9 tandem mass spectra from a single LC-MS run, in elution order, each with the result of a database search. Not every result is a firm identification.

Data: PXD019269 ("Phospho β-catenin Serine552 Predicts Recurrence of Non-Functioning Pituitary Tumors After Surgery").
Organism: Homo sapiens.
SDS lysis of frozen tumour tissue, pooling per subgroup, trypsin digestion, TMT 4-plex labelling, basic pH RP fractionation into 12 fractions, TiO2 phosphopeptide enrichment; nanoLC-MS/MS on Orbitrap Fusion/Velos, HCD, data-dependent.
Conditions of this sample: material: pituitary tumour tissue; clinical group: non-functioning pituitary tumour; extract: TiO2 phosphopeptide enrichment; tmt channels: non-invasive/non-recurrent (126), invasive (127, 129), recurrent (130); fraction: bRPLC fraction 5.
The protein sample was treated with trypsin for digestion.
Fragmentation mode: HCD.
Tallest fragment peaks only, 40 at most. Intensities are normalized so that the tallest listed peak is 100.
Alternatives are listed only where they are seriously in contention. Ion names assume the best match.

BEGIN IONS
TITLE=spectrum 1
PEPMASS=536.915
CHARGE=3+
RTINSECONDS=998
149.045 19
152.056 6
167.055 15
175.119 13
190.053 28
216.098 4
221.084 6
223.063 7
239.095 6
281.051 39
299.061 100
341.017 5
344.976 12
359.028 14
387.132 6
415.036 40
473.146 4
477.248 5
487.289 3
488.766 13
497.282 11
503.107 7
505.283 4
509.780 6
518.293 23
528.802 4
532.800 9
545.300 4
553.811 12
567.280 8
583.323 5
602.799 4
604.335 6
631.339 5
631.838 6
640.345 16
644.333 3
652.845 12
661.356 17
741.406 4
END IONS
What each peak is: 175.119 = y1; 567.280 = y9^2; 602.799 = y10^2; 190.053 = b1; 518.293 = y9-98^2; 553.811 = y10-98^2; 604.335 = y11-98^2; 661.356 = y12-98^2; 387.132 = b3-18
Ranked matches:
- (ac)-M(ox)NTAPSRPS(ph)PTRR (confidence 60%)
- (ac)-M(ox)NTAPSRPSPT(ph)RR (confidence 15%)
- (ac)-M(ox)NTAPS(ph)RPSPTRR (confidence 10%)
The doubt is over which residue is modified.

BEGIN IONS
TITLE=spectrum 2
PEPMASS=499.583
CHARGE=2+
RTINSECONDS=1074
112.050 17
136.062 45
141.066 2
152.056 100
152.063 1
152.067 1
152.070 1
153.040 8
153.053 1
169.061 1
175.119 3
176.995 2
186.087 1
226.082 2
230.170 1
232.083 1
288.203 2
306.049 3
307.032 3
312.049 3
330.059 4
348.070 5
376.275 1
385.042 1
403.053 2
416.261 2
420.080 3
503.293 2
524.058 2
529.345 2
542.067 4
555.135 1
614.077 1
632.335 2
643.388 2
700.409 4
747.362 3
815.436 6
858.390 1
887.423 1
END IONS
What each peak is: no assignments
Ranked matches: no confident match

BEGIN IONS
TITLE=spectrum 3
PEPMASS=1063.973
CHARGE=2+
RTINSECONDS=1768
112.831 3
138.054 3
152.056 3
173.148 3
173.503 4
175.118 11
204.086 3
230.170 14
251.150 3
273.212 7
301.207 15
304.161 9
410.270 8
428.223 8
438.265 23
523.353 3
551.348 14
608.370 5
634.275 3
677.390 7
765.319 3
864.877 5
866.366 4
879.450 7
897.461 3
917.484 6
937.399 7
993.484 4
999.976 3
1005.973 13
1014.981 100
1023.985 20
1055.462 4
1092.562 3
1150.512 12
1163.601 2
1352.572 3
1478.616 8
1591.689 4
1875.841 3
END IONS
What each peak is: 175.118 = y1; 304.161 = y2; 634.275 = y5; 765.319 = y6; 866.366 = y7; 937.399 = y8; 1150.512 = y10; 1352.572 = y12; 301.207 = b1; 438.265 = b2; 551.348 = b3; 608.370 = b4; 1478.616 = y14-98; 1591.689 = y15-98; 864.877 = y16-98^2; 677.390 = b5-98; 879.450 = b7-98; 993.484 = b8-98; 1092.562 = b9-98; 1163.601 = b10-98; 273.212 = a1; 410.270 = a2; 523.353 = a3; 1014.981 = prec-98^2; 1055.462 = prec-17^2; 251.150 = int(HL); 230.170 = intact tag
Ranked matches:
- (tmt)-AHLGS(ph)SDNVATMSNEER (confidence 95%)

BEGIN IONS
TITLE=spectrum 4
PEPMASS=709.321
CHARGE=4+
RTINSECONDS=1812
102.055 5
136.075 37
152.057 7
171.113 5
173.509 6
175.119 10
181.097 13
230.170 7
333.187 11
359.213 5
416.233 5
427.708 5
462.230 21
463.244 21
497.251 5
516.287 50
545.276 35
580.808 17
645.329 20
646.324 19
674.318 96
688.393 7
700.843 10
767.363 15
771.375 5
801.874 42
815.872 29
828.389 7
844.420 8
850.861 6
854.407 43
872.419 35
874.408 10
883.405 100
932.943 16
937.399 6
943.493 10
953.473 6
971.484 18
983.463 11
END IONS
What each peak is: 175.119 = y1; 333.187 = y3; 462.230 = y4; 516.287 = y7^2; 580.808 = y8^2; 645.329 = y9^2; 767.363 = y11^2; 850.861 = y12^2; 359.213 = b1; 416.233 = b2; 545.276 = b3; 674.318 = b4; 771.375 = b5; 872.419 = b6; 971.484 = b7; 700.843 = y10-18^2; 801.874 = y12-98^2; 883.405 = y13-98^2; 932.943 = y14-98^2; 983.463 = y15-98^2; 854.407 = b6-18; 953.473 = b7-18; 646.324 = a4; 844.420 = a6; 943.493 = a7; 102.055 = immonium E; 136.075 = immonium Y; 230.170 = intact tag
Ranked matches:
- (tmt)-EGEEPTVYS(ph)DEEEPK(tmt)DESAR (confidence 99%)

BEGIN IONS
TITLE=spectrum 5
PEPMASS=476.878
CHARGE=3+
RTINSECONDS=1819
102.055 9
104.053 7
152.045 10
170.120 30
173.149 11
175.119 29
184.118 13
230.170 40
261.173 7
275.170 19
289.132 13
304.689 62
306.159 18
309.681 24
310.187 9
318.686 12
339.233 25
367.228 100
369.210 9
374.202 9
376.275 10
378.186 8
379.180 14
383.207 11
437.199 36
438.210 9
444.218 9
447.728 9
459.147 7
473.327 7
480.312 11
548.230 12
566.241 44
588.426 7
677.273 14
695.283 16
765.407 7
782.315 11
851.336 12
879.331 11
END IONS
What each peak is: 175.119 = y1; 306.159 = y2; 437.199 = y3; 566.241 = y4; 695.283 = y5; 782.315 = y6; 367.228 = b1; 184.118 = b1^2; 480.312 = b2; 289.132 = y2-17; 548.230 = y4-18; 677.273 = y5-18; 851.336 = y7-98; 275.170 = b3-98^2; 318.686 = b4-98^2; 765.407 = b5-98; 383.207 = b5-98^2; 447.728 = b6-98^2; 339.233 = a1; 444.218 = prec-98^3; 102.055 = immonium E; 104.053 = immonium M; 230.170 = intact tag
Ranked matches:
- (tmt)-HLS(ph)SEEMMR (confidence 98%)

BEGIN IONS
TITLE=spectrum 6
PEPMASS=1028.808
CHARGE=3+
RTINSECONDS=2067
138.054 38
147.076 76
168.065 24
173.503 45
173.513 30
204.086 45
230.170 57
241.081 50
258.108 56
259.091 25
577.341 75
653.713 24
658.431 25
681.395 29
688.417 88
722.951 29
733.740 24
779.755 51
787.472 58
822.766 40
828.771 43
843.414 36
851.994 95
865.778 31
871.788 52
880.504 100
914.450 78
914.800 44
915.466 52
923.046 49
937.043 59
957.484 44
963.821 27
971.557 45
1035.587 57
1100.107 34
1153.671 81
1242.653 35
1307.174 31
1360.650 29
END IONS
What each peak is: 147.076 = y1; 658.431 = b5^2; 722.951 = b6^2; 787.472 = b7^2; 851.994 = b8^2; 880.504 = b9^2; 937.043 = b10^2; 258.108 = y2-18; 259.091 = y2-17; 971.557 = b11-98^2; 1035.587 = b12-98^2; 1100.107 = b13-98^2; 230.170 = intact tag
Ranked matches:
- (tmt)-K(tmt)LEK(tmt)EEEEGIS(ph)QESS(ph)EEEQ (confidence 55%)
- (tmt)-K(tmt)LEK(tmt)EEEEGIS(ph)QES(ph)SEEEQ (confidence 40%)
The doubt is over which residue is modified.

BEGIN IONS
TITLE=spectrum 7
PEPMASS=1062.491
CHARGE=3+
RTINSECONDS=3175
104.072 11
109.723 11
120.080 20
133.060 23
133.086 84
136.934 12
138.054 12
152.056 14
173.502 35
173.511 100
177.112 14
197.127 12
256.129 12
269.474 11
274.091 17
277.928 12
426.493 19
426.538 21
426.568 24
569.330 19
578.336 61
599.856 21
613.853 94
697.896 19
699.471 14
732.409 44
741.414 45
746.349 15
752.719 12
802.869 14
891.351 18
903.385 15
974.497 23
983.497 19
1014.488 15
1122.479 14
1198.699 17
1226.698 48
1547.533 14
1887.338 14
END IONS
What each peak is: 133.060 = y1; 1122.479 = y10; 699.471 = b4; 578.336 = b10^2; 1226.698 = b11; 613.853 = b11^2; 697.896 = b13^2; 741.414 = b14^2; 569.330 = b10-18^2; 732.409 = b14-18^2; 983.497 = b19-98^2; 1198.699 = a11; 256.129 = int(SPA); 120.080 = immonium F
Ranked matches:
- (tmt)-RLLSPAGSSGAPASPAC(cam)SS(ph)PPSSEFMDVN (confidence 60%)
- (tmt)-RLLSPAGSSGAPAS(ph)PAC(cam)SSPPSSEFMDVN (confidence 20%)
- (tmt)-RLLSPAGSSGAPASPAC(cam)S(ph)SPPSSEFMDVN (confidence 10%)
The doubt is over which residue is modified.

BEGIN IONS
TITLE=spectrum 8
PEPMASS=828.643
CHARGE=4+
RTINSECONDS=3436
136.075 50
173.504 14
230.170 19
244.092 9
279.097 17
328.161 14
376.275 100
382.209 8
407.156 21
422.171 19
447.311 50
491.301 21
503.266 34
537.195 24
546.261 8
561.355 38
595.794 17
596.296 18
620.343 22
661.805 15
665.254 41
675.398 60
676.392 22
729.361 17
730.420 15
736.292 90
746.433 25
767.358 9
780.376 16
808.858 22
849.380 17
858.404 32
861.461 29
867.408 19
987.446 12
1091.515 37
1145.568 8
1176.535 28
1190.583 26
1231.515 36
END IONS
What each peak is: 376.275 = y1; 491.301 = y2; 620.343 = y3; 780.376 = y4; 867.408 = y5; 661.805 = y10^2; 503.266 = b3; 729.361 = b5; 858.404 = b6; 987.446 = b7; 1231.515 = b9; 230.170 = intact tag
Ranked matches:
- (tmt)-GSEPEEEEDVSQAILFPATDASC(cam)EDK(tmt) (confidence 90%)

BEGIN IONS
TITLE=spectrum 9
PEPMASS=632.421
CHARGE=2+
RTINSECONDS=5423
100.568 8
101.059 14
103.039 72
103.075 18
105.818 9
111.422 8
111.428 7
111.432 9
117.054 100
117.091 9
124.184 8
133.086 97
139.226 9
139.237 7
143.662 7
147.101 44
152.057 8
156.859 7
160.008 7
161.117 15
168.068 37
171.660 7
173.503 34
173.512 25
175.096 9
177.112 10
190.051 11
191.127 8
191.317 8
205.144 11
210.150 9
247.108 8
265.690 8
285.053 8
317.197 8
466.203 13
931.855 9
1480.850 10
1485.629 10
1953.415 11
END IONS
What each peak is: no assignments
Ranked matches: not identified